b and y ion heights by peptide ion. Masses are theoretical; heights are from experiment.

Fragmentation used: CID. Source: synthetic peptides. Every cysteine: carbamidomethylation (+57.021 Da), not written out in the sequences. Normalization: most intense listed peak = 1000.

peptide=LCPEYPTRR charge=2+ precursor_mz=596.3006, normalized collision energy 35
* mz=175.119 | y=42 | annotation=y1+
* mz=265.164 | y=9 | annotation=y4++
* mz=274.122 | y=138 | annotation=b2+
* mz=331.220 | y=8 | annotation=y2+
* mz=346.696 | y=298 | annotation=y5++
* mz=371.175 | y=6 | annotation=b3+
* mz=411.217 | y=14 | annotation=y6++
* mz=432.268 | y=9 | annotation=y3+
* mz=459.743 | y=1000 | annotation=y7++
* mz=500.217 | y=51 | annotation=b4+
* mz=509.245 | y=8 | annotation=b8++
* mz=529.320 | y=128 | annotation=y4+
* mz=539.759 | y=212 | annotation=y8++
* mz=663.281 | y=29 | annotation=b5+
* mz=692.384 | y=219 | annotation=y5+
* mz=760.333 | y=3 | annotation=b6+
* mz=821.426 | y=13 | annotation=y6+
* mz=861.381 | y=4 | annotation=b7+
* mz=918.479 | y=269 | annotation=y7+
* mz=1017.482 | y=172 | annotation=b8+
* mz=1078.510 | y=1 | annotation=y8+

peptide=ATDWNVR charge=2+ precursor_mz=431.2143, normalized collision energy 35
* mz=173.092 | y=244 | annotation=b2+
* mz=175.119 | y=69 | annotation=y1+
* mz=274.187 | y=64 | annotation=y2+
* mz=287.658 | y=3 | annotation=y4++
* mz=288.119 | y=63 | annotation=b3+
* mz=345.172 | y=150 | annotation=y5++
* mz=388.230 | y=201 | annotation=y3+
* mz=395.696 | y=190 | annotation=y6++
* mz=474.198 | y=52 | annotation=b4+
* mz=574.310 | y=315 | annotation=y4+
* mz=588.241 | y=28 | annotation=b5+
* mz=687.310 | y=50 | annotation=b6+
* mz=689.337 | y=1000 | annotation=y5+
* mz=790.384 | y=26 | annotation=y6+

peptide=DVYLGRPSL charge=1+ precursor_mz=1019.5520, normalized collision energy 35
* mz=316.187 | y=17 | annotation=y3+
* mz=378.166 | y=37 | annotation=b3+
* mz=472.288 | y=7 | annotation=y4+
* mz=491.250 | y=19 | annotation=b4+
* mz=529.309 | y=15 | annotation=y5+
* mz=548.271 | y=10 | annotation=b5+
* mz=642.393 | y=18 | annotation=y6+
* mz=704.373 | y=256 | annotation=b6+
* mz=801.425 | y=5 | annotation=b7+
* mz=805.457 | y=50 | annotation=y7+
* mz=888.457 | y=131 | annotation=b8+
* mz=904.525 | y=1000 | annotation=y8+

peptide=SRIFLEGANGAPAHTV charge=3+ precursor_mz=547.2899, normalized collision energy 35
* mz=178.600 | y=4 | annotation=y3++
* mz=179.116 | y=21 | annotation=b3++
* mz=214.119 | y=8 | annotation=y4++
* mz=219.134 | y=13 | annotation=y2+
* mz=244.140 | y=27 | annotation=b2+
* mz=262.645 | y=205 | annotation=y5++
* mz=298.164 | y=23 | annotation=y6++
* mz=309.192 | y=13 | annotation=b5++
* mz=326.674 | y=18 | annotation=y7++
* mz=356.193 | y=29 | annotation=y3+
* mz=357.224 | y=29 | annotation=b3+
* mz=383.696 | y=67 | annotation=y8++
* mz=402.224 | y=18 | annotation=b7++
* mz=419.214 | y=47 | annotation=y9++
* mz=427.230 | y=16 | annotation=y4+
* mz=437.743 | y=108 | annotation=b8++
* mz=447.725 | y=79 | annotation=y10++
* mz=494.764 | y=353 | annotation=b9++
* mz=504.293 | y=113 | annotation=b4+
* mz=512.246 | y=98 | annotation=y11++
* mz=523.275 | y=214 | annotation=b10++
* mz=524.283 | y=1000 | annotation=y5+
* mz=558.793 | y=163 | annotation=b11++
* mz=595.320 | y=59 | annotation=y6+
* mz=607.320 | y=35 | annotation=b12++
* mz=617.377 | y=53 | annotation=b5+
* mz=642.838 | y=28 | annotation=b13++
* mz=652.341 | y=182 | annotation=y7+
* mz=698.865 | y=24 | annotation=y14++
* mz=711.368 | y=38 | annotation=b14++
* mz=746.420 | y=98 | annotation=b6+
* mz=761.892 | y=117 | annotation=b15++
* mz=766.384 | y=62 | annotation=y8+
* mz=803.441 | y=21 | annotation=b7+
* mz=837.421 | y=9 | annotation=y9+
* mz=874.478 | y=88 | annotation=b8+
* mz=894.443 | y=14 | annotation=y10+
* mz=988.521 | y=18 | annotation=b9+
* mz=1023.485 | y=1 | annotation=y11+
* mz=1045.542 | y=3 | annotation=b10+
* mz=1116.580 | y=42 | annotation=b11+
* mz=1136.569 | y=1 | annotation=y12+

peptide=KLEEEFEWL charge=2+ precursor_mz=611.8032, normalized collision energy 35
* mz=242.186 | y=15 | annotation=b2+
* mz=315.161 | y=9 | annotation=b5++
* mz=318.181 | y=304 | annotation=y2+
* mz=371.229 | y=63 | annotation=b3+
* mz=388.695 | y=6 | annotation=b6++
* mz=447.224 | y=58 | annotation=y3+
* mz=453.216 | y=13 | annotation=b7++
* mz=500.271 | y=86 | annotation=b4+
* mz=546.256 | y=1000 | annotation=b8++
* mz=594.292 | y=180 | annotation=y4+
* mz=629.314 | y=190 | annotation=b5+
* mz=723.335 | y=42 | annotation=y5+
* mz=776.383 | y=228 | annotation=b6+
* mz=852.377 | y=54 | annotation=y6+
* mz=905.425 | y=958 | annotation=b7+
* mz=981.420 | y=23 | annotation=y7+
* mz=1091.504 | y=555 | annotation=b8+
* mz=1094.504 | y=6 | annotation=y8+

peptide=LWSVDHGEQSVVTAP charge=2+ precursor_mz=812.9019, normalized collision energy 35
* mz=288.155 | y=18 | annotation=y3+
* mz=300.171 | y=4 | annotation=b2+
* mz=387.203 | y=35 | annotation=b3+
* mz=387.224 | y=35 | annotation=y4+
* mz=398.193 | y=8 | annotation=b7++
* mz=486.271 | y=6 | annotation=b4+
* mz=486.292 | y=6 | annotation=y5+
* mz=526.743 | y=1 | annotation=b9++
* mz=570.259 | y=8 | annotation=b10++
* mz=570.270 | y=8 | annotation=y11++
* mz=573.324 | y=8 | annotation=y6+
* mz=601.298 | y=26 | annotation=b5+
* mz=619.794 | y=16 | annotation=b11++
* mz=619.804 | y=16 | annotation=y12++
* mz=663.320 | y=6 | annotation=y13++
* mz=669.328 | y=76 | annotation=b12++
* mz=719.852 | y=200 | annotation=b13++
* mz=738.357 | y=45 | annotation=b6+
* mz=755.370 | y=1000 | annotation=b14++
* mz=756.360 | y=87 | annotation=y14++
* mz=795.378 | y=132 | annotation=b7+
* mz=830.425 | y=1 | annotation=y8+
* mz=887.447 | y=3 | annotation=y9+
* mz=924.421 | y=7 | annotation=b8+
* mz=1024.506 | y=6 | annotation=y10+
* mz=1052.480 | y=17 | annotation=b9+
* mz=1139.512 | y=11 | annotation=b10+
* mz=1139.533 | y=11 | annotation=y11+
* mz=1238.580 | y=118 | annotation=b11+
* mz=1238.601 | y=118 | annotation=y12+
* mz=1325.633 | y=2 | annotation=y13+
* mz=1337.648 | y=112 | annotation=b12+
* mz=1438.696 | y=43 | annotation=b13+
* mz=1509.733 | y=19 | annotation=b14+
* mz=1511.713 | y=2 | annotation=y14+

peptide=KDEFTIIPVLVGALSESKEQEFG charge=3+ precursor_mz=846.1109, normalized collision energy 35
* mz=244.129 | y=1 | annotation=b2+
* mz=311.148 | y=2 | annotation=b5++
* mz=352.150 | y=17 | annotation=y3+
* mz=369.177 | y=8 | annotation=y6++
* mz=373.172 | y=2 | annotation=b3+
* mz=424.232 | y=2 | annotation=b7++
* mz=477.214 | y=2 | annotation=y8++
* mz=480.209 | y=14 | annotation=y4+
* mz=520.240 | y=5 | annotation=b4+
* mz=520.730 | y=5 | annotation=y9++
* mz=522.292 | y=9 | annotation=b9++
* mz=577.272 | y=5 | annotation=y10++
* mz=578.834 | y=6 | annotation=b10++
* mz=609.251 | y=12 | annotation=y5+
* mz=621.288 | y=4 | annotation=b5+
* mz=628.368 | y=17 | annotation=b11++
* mz=641.302 | y=9 | annotation=y12++
* mz=656.879 | y=25 | annotation=b12++
* mz=690.836 | y=8 | annotation=y13++
* mz=692.398 | y=74 | annotation=b13++
* mz=734.372 | y=43 | annotation=b6+
* mz=737.346 | y=73 | annotation=y6+
* mz=747.378 | y=12 | annotation=y14++
* mz=748.940 | y=90 | annotation=b14++
* mz=792.456 | y=70 | annotation=b15++
* mz=796.912 | y=22 | annotation=y15++
* mz=824.378 | y=63 | annotation=y7+
* mz=847.456 | y=15 | annotation=b7+
* mz=856.977 | y=36 | annotation=b16++
* mz=900.493 | y=131 | annotation=b17++
* mz=901.980 | y=43 | annotation=y17++
* mz=944.509 | y=3 | annotation=b8+
* mz=953.421 | y=42 | annotation=y8+
* mz=958.522 | y=3 | annotation=y18++
* mz=964.541 | y=128 | annotation=b18++
* mz=1009.046 | y=6 | annotation=y19++
* mz=1029.062 | y=207 | annotation=b19++
* mz=1040.453 | y=40 | annotation=y9+
* mz=1043.577 | y=11 | annotation=b9+
* mz=1082.580 | y=7 | annotation=y20++
* mz=1093.091 | y=325 | annotation=b20++
* mz=1153.537 | y=8 | annotation=y10+
* mz=1156.661 | y=15 | annotation=b10+
* mz=1157.612 | y=1000 | annotation=b21++
* mz=1204.615 | y=5 | annotation=y22++
* mz=1224.574 | y=5 | annotation=y11+
* mz=1255.730 | y=9 | annotation=b11+
* mz=1281.596 | y=5 | annotation=y12+
* mz=1312.751 | y=2 | annotation=b12+
* mz=1380.664 | y=1 | annotation=y13+
* mz=1383.788 | y=4 | annotation=b13+
* mz=1493.748 | y=1 | annotation=y14+
* mz=1496.872 | y=2 | annotation=b14+
* mz=1583.904 | y=1 | annotation=b15+
* mz=1592.817 | y=1 | annotation=y15+
* mz=1689.869 | y=1 | annotation=y16+
* mz=1712.947 | y=1 | annotation=b16+
* mz=1799.979 | y=1 | annotation=b17+

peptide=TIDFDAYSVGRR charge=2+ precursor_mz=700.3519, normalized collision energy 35
* mz=215.139 | y=17 | annotation=b2+
* mz=330.166 | y=27 | annotation=b3+
* mz=331.220 | y=8 | annotation=y2+
* mz=369.206 | y=13 | annotation=y6++
* mz=388.242 | y=17 | annotation=y3+
* mz=404.725 | y=667 | annotation=y7++
* mz=462.238 | y=41 | annotation=y8++
* mz=477.234 | y=8 | annotation=b4+
* mz=487.310 | y=15 | annotation=y4+
* mz=535.773 | y=1000 | annotation=y9++
* mz=574.342 | y=42 | annotation=y5+
* mz=592.261 | y=28 | annotation=b5+
* mz=593.286 | y=109 | annotation=y10++
* mz=613.296 | y=10 | annotation=b11++
* mz=649.828 | y=27 | annotation=y11++
* mz=663.298 | y=11 | annotation=b6+
* mz=737.405 | y=21 | annotation=y6+
* mz=808.442 | y=109 | annotation=y7+
* mz=826.362 | y=5 | annotation=b7+
* mz=913.394 | y=5 | annotation=b8+
* mz=923.469 | y=10 | annotation=y8+
* mz=1012.462 | y=4 | annotation=b9+
* mz=1069.484 | y=5 | annotation=b10+
* mz=1070.538 | y=5 | annotation=y9+
* mz=1185.565 | y=12 | annotation=y10+
* mz=1225.585 | y=76 | annotation=b11+
* mz=1298.649 | y=2 | annotation=y11+

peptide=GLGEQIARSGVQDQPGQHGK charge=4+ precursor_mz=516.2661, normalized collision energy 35
* mz=157.089 | y=1 | annotation=y4+++
* mz=171.100 | y=22 | annotation=y3++
* mz=171.113 | y=22 | annotation=b2+
* mz=176.096 | y=1 | annotation=y5+++
* mz=204.134 | y=1 | annotation=y2+
* mz=228.134 | y=4 | annotation=b3+
* mz=235.130 | y=1 | annotation=y4++
* mz=251.133 | y=1 | annotation=y7+++
* mz=312.167 | y=9 | annotation=y6++
* mz=332.162 | y=1 | annotation=y9+++
* mz=341.193 | y=1 | annotation=y3+
* mz=357.177 | y=6 | annotation=b4+
* mz=365.184 | y=1 | annotation=y10+++
* mz=376.196 | y=10 | annotation=y7++
* mz=413.202 | y=8 | annotation=y12+++
* mz=413.233 | y=8 | annotation=b8++
* mz=433.709 | y=4 | annotation=y8++
* mz=456.749 | y=3 | annotation=b9++
* mz=465.236 | y=7 | annotation=y13+++
* mz=469.252 | y=5 | annotation=y4+
* mz=485.235 | y=11 | annotation=b5+
* mz=485.259 | y=11 | annotation=b10++
* mz=488.915 | y=27 | annotation=y14+++
* mz=497.739 | y=8 | annotation=y9++
* mz=526.273 | y=11 | annotation=y5+
* mz=526.610 | y=11 | annotation=y15+++
* mz=534.793 | y=5 | annotation=b11++
* mz=547.273 | y=8 | annotation=y10++
* mz=569.296 | y=41 | annotation=y16+++
* mz=575.784 | y=10 | annotation=y11++
* mz=598.320 | y=5 | annotation=b6+
* mz=598.823 | y=5 | annotation=b12++
* mz=612.310 | y=26 | annotation=y17+++
* mz=619.300 | y=14 | annotation=y12++
* mz=620.310 | y=7 | annotation=b18+++
* mz=623.326 | y=15 | annotation=y6+
* mz=631.317 | y=1000 | annotation=y18+++
* mz=639.317 | y=3 | annotation=b19+++
* mz=656.336 | y=7 | annotation=b13++
* mz=669.357 | y=2 | annotation=b7+
* mz=697.350 | y=1 | annotation=y13++
* mz=720.365 | y=4 | annotation=b14++
* mz=732.869 | y=2 | annotation=y14++
* mz=768.892 | y=1 | annotation=b15++
* mz=789.411 | y=1 | annotation=y15++
* mz=825.458 | y=1 | annotation=b8+
* mz=861.432 | y=1 | annotation=b17++
* mz=866.411 | y=1 | annotation=y8+
* mz=917.961 | y=1 | annotation=y17++
* mz=969.511 | y=1 | annotation=b10+
* mz=1068.580 | y=1 | annotation=b11+
* mz=1311.665 | y=1 | annotation=b13+

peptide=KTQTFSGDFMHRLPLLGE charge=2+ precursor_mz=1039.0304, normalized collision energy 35
* mz=318.166 | y=6 | annotation=y3+
* mz=358.208 | y=20 | annotation=b3+
* mz=431.250 | y=9 | annotation=y4+
* mz=459.256 | y=9 | annotation=b4+
* mz=528.303 | y=172 | annotation=y5+
* mz=533.297 | y=41 | annotation=y9++
* mz=572.261 | y=32 | annotation=b10++
* mz=606.325 | y=31 | annotation=b5+
* mz=641.387 | y=81 | annotation=y6+
* mz=664.345 | y=32 | annotation=y11++
* mz=693.357 | y=23 | annotation=b6+
* mz=718.841 | y=44 | annotation=b12++
* mz=736.372 | y=28 | annotation=y13++
* mz=750.378 | y=26 | annotation=b7+
* mz=775.383 | y=85 | annotation=b13++
* mz=797.488 | y=282 | annotation=y7+
* mz=809.906 | y=26 | annotation=y14++
* mz=860.430 | y=75 | annotation=y15++
* mz=865.405 | y=303 | annotation=b8+
* mz=880.451 | y=286 | annotation=b15++
* mz=924.459 | y=94 | annotation=y16++
* mz=934.547 | y=350 | annotation=y8+
* mz=936.993 | y=627 | annotation=b16++
* mz=965.504 | y=603 | annotation=b17++
* mz=974.983 | y=1000 | annotation=y17++
* mz=1012.473 | y=90 | annotation=b9+
* mz=1065.587 | y=112 | annotation=y9+
* mz=1143.514 | y=194 | annotation=b10+
* mz=1212.656 | y=440 | annotation=y10+
* mz=1280.573 | y=114 | annotation=b11+
* mz=1327.683 | y=55 | annotation=y11+
* mz=1384.704 | y=143 | annotation=y12+
* mz=1436.674 | y=118 | annotation=b12+
* mz=1471.736 | y=192 | annotation=y13+
* mz=1549.758 | y=247 | annotation=b13+
* mz=1618.805 | y=68 | annotation=y14+
* mz=1646.811 | y=34 | annotation=b14+
* mz=1719.852 | y=77 | annotation=y15+
* mz=1759.895 | y=3 | annotation=b15+
* mz=1847.911 | y=19 | annotation=y16+
* mz=1930.000 | y=1 | annotation=b17+
* mz=1948.959 | y=22 | annotation=y17+

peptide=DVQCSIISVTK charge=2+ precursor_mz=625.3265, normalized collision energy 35
* mz=215.103 | y=82 | annotation=b2+
* mz=248.160 | y=155 | annotation=y2+
* mz=274.176 | y=12 | annotation=y5++
* mz=343.161 | y=102 | annotation=b3+
* mz=347.229 | y=71 | annotation=y3+
* mz=374.234 | y=16 | annotation=y7++
* mz=434.261 | y=503 | annotation=y4+
* mz=454.250 | y=43 | annotation=y8++
* mz=503.192 | y=174 | annotation=b4+
* mz=518.279 | y=1000 | annotation=y9++
* mz=547.345 | y=203 | annotation=y5+
* mz=567.813 | y=85 | annotation=y10++
* mz=590.224 | y=65 | annotation=b5+
* mz=660.429 | y=89 | annotation=y6+
* mz=703.308 | y=97 | annotation=b6+
* mz=747.461 | y=231 | annotation=y7+
* mz=816.392 | y=300 | annotation=b7+
* mz=903.424 | y=62 | annotation=b8+
* mz=907.492 | y=407 | annotation=y8+
* mz=1002.492 | y=60 | annotation=b9+
* mz=1035.550 | y=222 | annotation=y9+
* mz=1103.540 | y=107 | annotation=b10+

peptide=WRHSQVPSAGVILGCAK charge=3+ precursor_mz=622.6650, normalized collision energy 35
* mz=218.105 | y=10 | annotation=y4++
* mz=218.150 | y=10 | annotation=y2+
* mz=284.143 | y=17 | annotation=b4++
* mz=331.189 | y=31 | annotation=y6++
* mz=343.188 | y=38 | annotation=b2+
* mz=348.172 | y=129 | annotation=b5++
* mz=378.181 | y=44 | annotation=y3+
* mz=397.706 | y=426 | annotation=b6++
* mz=409.234 | y=8 | annotation=y8++
* mz=435.202 | y=413 | annotation=y4+
* mz=446.233 | y=92 | annotation=b7++
* mz=480.247 | y=45 | annotation=b3+
* mz=488.268 | y=40 | annotation=y10++
* mz=489.749 | y=53 | annotation=b8++
* mz=525.267 | y=337 | annotation=b9++
* mz=536.795 | y=1000 | annotation=y11++
* mz=548.286 | y=244 | annotation=y5+
* mz=553.778 | y=271 | annotation=b10++
* mz=567.279 | y=28 | annotation=b4+
* mz=586.329 | y=163 | annotation=y12++
* mz=603.312 | y=350 | annotation=b11++
* mz=659.854 | y=199 | annotation=b12++
* mz=661.370 | y=450 | annotation=y6+
* mz=693.874 | y=25 | annotation=y14++
* mz=695.337 | y=82 | annotation=b5+
* mz=716.396 | y=630 | annotation=b13++
* mz=744.907 | y=86 | annotation=b14++
* mz=760.439 | y=104 | annotation=y7+
* mz=762.404 | y=115 | annotation=y15++
* mz=794.406 | y=557 | annotation=b6+
* mz=817.460 | y=225 | annotation=y8+
* mz=824.922 | y=56 | annotation=b15++
* mz=840.454 | y=30 | annotation=y16++
* mz=860.441 | y=77 | annotation=b16++
* mz=888.497 | y=81 | annotation=y9+
* mz=891.458 | y=16 | annotation=b7+
* mz=975.529 | y=68 | annotation=y10+
* mz=978.490 | y=11 | annotation=b8+
* mz=1049.528 | y=7 | annotation=b9+
* mz=1072.582 | y=268 | annotation=y11+
* mz=1106.549 | y=9 | annotation=b10+
* mz=1171.650 | y=18 | annotation=y12+
* mz=1205.617 | y=19 | annotation=b11+
* mz=1318.702 | y=6 | annotation=b12+

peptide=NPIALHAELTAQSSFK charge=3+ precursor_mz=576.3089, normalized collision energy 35
* mz=191.110 | y=5 | annotation=y3++
* mz=212.103 | y=60 | annotation=b2+
* mz=294.181 | y=54 | annotation=y2+
* mz=325.187 | y=186 | annotation=b3+
* mz=334.174 | y=166 | annotation=y6++
* mz=359.206 | y=75 | annotation=b7++
* mz=381.213 | y=82 | annotation=y3+
* mz=384.698 | y=115 | annotation=y7++
* mz=396.224 | y=120 | annotation=b4+
* mz=423.727 | y=391 | annotation=b8++
* mz=441.240 | y=182 | annotation=y8++
* mz=468.245 | y=264 | annotation=y4+
* mz=480.269 | y=556 | annotation=b9++
* mz=505.761 | y=324 | annotation=y9++
* mz=509.308 | y=106 | annotation=b5+
* mz=530.793 | y=465 | annotation=b10++
* mz=541.280 | y=199 | annotation=y10++
* mz=566.311 | y=175 | annotation=b11++
* mz=596.304 | y=413 | annotation=y5+
* mz=630.341 | y=89 | annotation=b12++
* mz=646.367 | y=100 | annotation=b6+
* mz=666.351 | y=418 | annotation=y12++
* mz=667.341 | y=595 | annotation=y6+
* mz=701.870 | y=1000 | annotation=y13++
* mz=717.373 | y=52 | annotation=b14++
* mz=717.404 | y=119 | annotation=b7+
* mz=758.412 | y=994 | annotation=y14++
* mz=768.389 | y=589 | annotation=y7+
* mz=790.907 | y=218 | annotation=b15++
* mz=806.938 | y=166 | annotation=y15++
* mz=846.447 | y=163 | annotation=b8+
* mz=881.473 | y=172 | annotation=y8+
* mz=959.531 | y=124 | annotation=b9+
* mz=1010.515 | y=35 | annotation=y9+
* mz=1060.579 | y=47 | annotation=b10+
* mz=1081.552 | y=27 | annotation=y10+
* mz=1131.616 | y=8 | annotation=b11+

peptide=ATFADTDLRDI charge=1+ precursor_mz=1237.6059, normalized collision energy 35
* mz=403.230 | y=126 | annotation=y3+
* mz=506.225 | y=9 | annotation=b5+
* mz=516.314 | y=1000 | annotation=y4+
* mz=607.272 | y=6 | annotation=b6+
* mz=631.341 | y=40 | annotation=y5+
* mz=722.299 | y=16 | annotation=b7+
* mz=732.389 | y=627 | annotation=y6+
* mz=835.383 | y=28 | annotation=b8+
* mz=847.416 | y=39 | annotation=y7+
* mz=918.453 | y=39 | annotation=y8+
* mz=991.484 | y=228 | annotation=b9+
* mz=1065.521 | y=34 | annotation=y9+
* mz=1106.511 | y=465 | annotation=b10+
* mz=1166.569 | y=16 | annotation=y10+